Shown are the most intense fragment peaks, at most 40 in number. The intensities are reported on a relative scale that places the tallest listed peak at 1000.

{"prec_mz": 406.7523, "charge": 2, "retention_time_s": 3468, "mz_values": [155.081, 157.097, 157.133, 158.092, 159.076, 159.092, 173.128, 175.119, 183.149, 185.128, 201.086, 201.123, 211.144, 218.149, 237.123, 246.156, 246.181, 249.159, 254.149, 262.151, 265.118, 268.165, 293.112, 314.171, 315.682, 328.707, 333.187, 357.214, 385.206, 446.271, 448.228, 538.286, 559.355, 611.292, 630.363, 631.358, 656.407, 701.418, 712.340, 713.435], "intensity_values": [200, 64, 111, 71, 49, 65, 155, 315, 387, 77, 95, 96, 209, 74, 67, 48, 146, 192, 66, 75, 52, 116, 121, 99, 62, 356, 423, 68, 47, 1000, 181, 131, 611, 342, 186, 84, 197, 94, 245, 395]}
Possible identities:
1. VGPLISAR (99%)
Mods: none; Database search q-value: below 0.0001; From protein: Aldehyde dehydrogenase family protein (SPO0097, Q5LWQ0); Residues: 326-333; Protein's organism: Ruegeria pomeroyi; Residues whose order the peaks leave open: none
Matched peaks: int GP (155.081), b2 (157.097), y1-NH3 (158.092), int SA (159.076), int IS-CO (173.128), y1 (175.119), int PL-CO (183.149), int IS (201.123), int PL (211.144), y2 (246.156), b3 (254.149), int GPL (268.165), y6²⁺ (328.707), y3 (333.187), y7²⁺ (357.214), y4 (446.271), y5 (559.355), y6 (656.407), y7 (713.435)

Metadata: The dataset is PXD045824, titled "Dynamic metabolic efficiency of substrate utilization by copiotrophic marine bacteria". The study covers Alteromonas macleodii and Ruegeria pomeroyi DSS-3. Sample conditions: strain: DSS-3; material: cells; medium: acetate. Proteolytic enzyme: trypsin. The instrument used was Orbitrap Fusion.